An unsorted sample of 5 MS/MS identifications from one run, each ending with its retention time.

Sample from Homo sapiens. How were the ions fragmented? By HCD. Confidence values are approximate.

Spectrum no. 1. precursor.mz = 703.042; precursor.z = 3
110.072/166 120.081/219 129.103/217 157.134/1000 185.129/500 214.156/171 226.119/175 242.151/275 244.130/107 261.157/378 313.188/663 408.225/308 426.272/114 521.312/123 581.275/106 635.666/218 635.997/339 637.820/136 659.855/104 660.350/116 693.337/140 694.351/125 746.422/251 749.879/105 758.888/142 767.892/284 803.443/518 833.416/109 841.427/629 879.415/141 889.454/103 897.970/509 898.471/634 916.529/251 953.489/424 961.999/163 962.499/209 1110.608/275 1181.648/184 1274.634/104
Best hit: ALQLFESHAGHLGPQLFNK, near certain, 99%
Interpreted peaks: imm(H) = 110.072, imm(F) = 120.081, y1-H2O = 129.103, a2 = 157.134, b2 = 185.129, int LQ-CO = 214.156, int PQ = 226.119, int LQ = 242.151, y2-NH3 = 244.130, y2 = 261.157, b3 = 313.188, y3 = 408.225, b4 = 426.272, y4 = 521.312, y12 2+ = 659.855, y12 2+ iso1 = 660.350, y6 = 746.422, y14-H2O 2+ = 758.888, y14 2+ = 767.892, y7 = 803.443, y15 2+ = 841.427, y16-NH3 2+ = 889.454, y16 2+ = 897.970, y16 2+ iso1 = 898.471, y8 = 916.529, y17-NH3 2+ = 953.489, y17 2+ = 961.999, y17 2+ iso1 = 962.499, y10 = 1110.608, y11 = 1181.648
RT: 45.4 min

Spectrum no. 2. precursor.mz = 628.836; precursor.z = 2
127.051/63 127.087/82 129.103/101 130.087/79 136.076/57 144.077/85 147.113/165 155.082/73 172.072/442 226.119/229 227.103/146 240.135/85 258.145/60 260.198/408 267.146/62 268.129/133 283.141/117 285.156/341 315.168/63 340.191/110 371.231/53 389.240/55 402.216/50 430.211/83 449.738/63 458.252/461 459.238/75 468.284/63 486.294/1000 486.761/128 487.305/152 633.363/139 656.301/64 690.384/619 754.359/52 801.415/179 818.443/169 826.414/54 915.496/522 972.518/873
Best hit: NGLGPQGFPELK, near certain, 99%
Interpreted peaks: int GP-CO = 127.087, y1-H2O = 129.103, y1-NH3 = 130.087, a2 = 144.077, y1 = 147.113, int GP = 155.082, b2 = 172.072, int PQ = 226.119, int PE = 227.103, y2 = 260.198, b3-H2O = 267.146, b3-NH3 = 268.129, int GPQ = 283.141, b3 = 285.156, y3-H2O = 371.231, y3 = 389.240, int PQGF = 430.211, y8-NH3 2+ = 449.738, y8 2+ = 458.252, y4-H2O = 468.284, y4 = 486.294, y9 2+ = 486.761, y5 = 633.363, int PQGFPE = 656.301, y6 = 690.384, b8-NH3 = 754.359, y7-NH3 = 801.415, y7 = 818.443, y8 = 915.496, y9 = 972.518
RT: 50.4 min

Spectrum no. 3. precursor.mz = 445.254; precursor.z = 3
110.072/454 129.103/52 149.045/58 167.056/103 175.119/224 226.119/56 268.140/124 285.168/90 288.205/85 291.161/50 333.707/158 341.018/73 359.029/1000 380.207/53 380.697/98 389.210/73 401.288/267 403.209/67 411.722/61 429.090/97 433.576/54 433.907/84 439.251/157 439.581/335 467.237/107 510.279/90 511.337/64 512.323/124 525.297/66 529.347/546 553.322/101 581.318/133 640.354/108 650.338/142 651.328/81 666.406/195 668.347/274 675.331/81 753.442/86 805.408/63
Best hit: QRPQASHQLLR, near certain, 99%
Interpreted peaks: imm(H) = 110.072, y1 = 175.119, int PQ = 226.119, b2-NH3 = 268.140, b2 = 285.168, y2 = 288.205, b5 2+ = 291.161, y5 2+ = 333.707, y3 = 401.288, b7 2+ = 403.209, precursor-H2O 3+ = 439.251, precursor-NH3 3+ = 439.581, b8 2+ = 467.237, b4 = 510.279, y4-H2O = 511.337, y4-NH3 = 512.323, y9 2+ = 525.297, y4 = 529.347, a5 = 553.322, b5 = 581.318, a6 = 640.354, b6-H2O = 650.338, b6-NH3 = 651.328, y5 = 666.406, b6 = 668.347, y6 = 753.442, b7 = 805.408
RT: 25.6 min

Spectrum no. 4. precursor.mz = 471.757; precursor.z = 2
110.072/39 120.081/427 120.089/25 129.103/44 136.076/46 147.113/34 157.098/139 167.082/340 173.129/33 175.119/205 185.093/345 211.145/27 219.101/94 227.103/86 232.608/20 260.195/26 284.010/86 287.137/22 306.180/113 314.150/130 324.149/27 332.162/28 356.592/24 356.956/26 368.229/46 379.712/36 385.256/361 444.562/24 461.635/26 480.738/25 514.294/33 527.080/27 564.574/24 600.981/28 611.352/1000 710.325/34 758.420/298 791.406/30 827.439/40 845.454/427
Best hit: PSFPEPLR, near certain, 99%
Interpreted peaks: imm(F) = 120.081, a2 = 157.098, b2-H2O = 167.082, y1 = 175.119, b2 = 185.093, int PL = 211.145, int PE = 227.103, y5 2+ = 306.180, b3-H2O = 314.150, b3 = 332.162, y3-NH3 = 368.229, y6 2+ = 379.712, y3 = 385.256, y4 = 514.294, y5 = 611.352, y6 = 758.420, y7-H2O = 827.439, y7 = 845.454
RT: 39.2 min

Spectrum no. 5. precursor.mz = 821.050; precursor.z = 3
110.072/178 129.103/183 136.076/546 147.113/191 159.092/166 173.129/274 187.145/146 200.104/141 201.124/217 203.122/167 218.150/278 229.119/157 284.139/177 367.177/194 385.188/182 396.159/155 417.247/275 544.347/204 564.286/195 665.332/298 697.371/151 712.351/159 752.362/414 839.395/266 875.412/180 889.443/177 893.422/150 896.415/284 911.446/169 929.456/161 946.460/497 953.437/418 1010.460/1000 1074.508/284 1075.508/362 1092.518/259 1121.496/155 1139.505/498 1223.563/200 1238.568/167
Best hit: AGAPWTLMTYMVEGGGSSTM[+15.9949]AQAK, near certain, 99%
Interpreted peaks: y1-H2O = 129.103, imm(Y) = 136.076, y1 = 147.113, imm(W) = 159.092, b3 = 200.104, y2-NH3 = 201.124, y2 = 218.150, int VE = 229.119, int PW = 284.139, int PWT-H2O = 367.177, int PWT = 385.188, int MTY = 396.159, y4 = 417.247, y5 = 564.286, y6 = 665.332, b7 = 697.371, y7 = 752.362, y8 = 839.395, y10-CH4SO = 889.443, y9 = 896.415, b9-H2O = 911.446, b9 = 929.456, y11-CH4SO = 946.460, y10 = 953.437, y11 = 1010.460, b10-H2O = 1074.508, y12-CH4SO = 1075.508, b10 = 1092.518, y12-H2O = 1121.496, y12 = 1139.505, b11 = 1223.563, y13 = 1238.568
RT: 58.8 min